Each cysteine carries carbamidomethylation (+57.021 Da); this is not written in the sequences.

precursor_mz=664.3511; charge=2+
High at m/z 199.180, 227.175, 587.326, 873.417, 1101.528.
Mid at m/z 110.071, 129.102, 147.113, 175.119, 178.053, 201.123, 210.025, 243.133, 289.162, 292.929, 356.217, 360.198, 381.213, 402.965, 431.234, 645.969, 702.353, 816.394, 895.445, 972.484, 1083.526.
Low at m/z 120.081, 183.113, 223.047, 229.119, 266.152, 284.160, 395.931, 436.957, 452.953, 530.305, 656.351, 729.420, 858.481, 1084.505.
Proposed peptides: {"LIEVGNN[Deamidated]GVAAGGR": "99%"}
Precursor mass error: -1.2 ppm | Bonds covered: 11 of 13 | Neutral mass: 1326.688 Da | Residues the ladder does not order: none
Interpreted peaks:
y1+ 175.119
a2+ 199.180
int EV-CO 201.123
b2+ 227.175
int EV 229.119
int IE 243.133
y3+ 289.162
b3+ 356.217
y4+ 360.198
y5+ 431.234
y6+ 530.305
y7+ 587.326
y8+ 702.353
y9+ 816.394
y10+ 873.417
y11+ 972.484
y12-H2O+ 1083.526
y12-NH3+ 1084.505
y12+ 1101.528

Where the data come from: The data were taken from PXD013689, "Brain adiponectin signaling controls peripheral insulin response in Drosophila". The sample under study is from Drosophila melanogaster. Experimental condition: material: whole larvae lysate; extract: anti-Myc immunoprecipitation. Proteolysis: trypsin. Instrument: Q Exactive.